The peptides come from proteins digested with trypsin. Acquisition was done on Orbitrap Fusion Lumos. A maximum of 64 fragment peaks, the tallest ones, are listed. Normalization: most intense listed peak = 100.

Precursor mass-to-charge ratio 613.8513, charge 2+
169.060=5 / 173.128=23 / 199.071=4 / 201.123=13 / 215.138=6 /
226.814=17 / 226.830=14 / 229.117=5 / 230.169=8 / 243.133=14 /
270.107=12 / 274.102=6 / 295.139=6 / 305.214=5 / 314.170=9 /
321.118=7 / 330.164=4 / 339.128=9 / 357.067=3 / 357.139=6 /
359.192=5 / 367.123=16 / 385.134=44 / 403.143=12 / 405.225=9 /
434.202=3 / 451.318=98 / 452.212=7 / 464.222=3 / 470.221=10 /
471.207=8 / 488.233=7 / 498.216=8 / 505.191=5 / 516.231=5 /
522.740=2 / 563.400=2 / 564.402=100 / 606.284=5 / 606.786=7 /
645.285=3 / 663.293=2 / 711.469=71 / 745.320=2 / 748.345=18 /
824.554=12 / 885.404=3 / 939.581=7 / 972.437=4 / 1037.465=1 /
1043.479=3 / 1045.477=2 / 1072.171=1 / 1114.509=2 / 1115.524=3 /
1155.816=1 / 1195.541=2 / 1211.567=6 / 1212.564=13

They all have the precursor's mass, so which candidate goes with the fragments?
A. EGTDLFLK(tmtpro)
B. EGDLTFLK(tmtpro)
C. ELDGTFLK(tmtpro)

Option A. b and y ions matched to peaks: 8 for A, 5 for B and 6 for C.

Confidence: 99%
Peak assignments: 564.402 -> y2, 451.318 -> y1, 711.469 -> y3, 385.134 -> b4-H2O, 201.123 -> internal DL-CO, 403.143 -> b4, 824.554 -> y4, 270.107 -> b3-H2O, 498.216 -> b5-H2O, 488.233 -> a5, 939.581 -> y5, 274.102 -> internal GTD, 305.214 -> whole tag, 229.117 -> internal DL, 169.060 -> b2-H2O, 516.231 -> b5, 330.164 -> internal TDL, 645.285 -> b6-H2O, 663.293 -> b6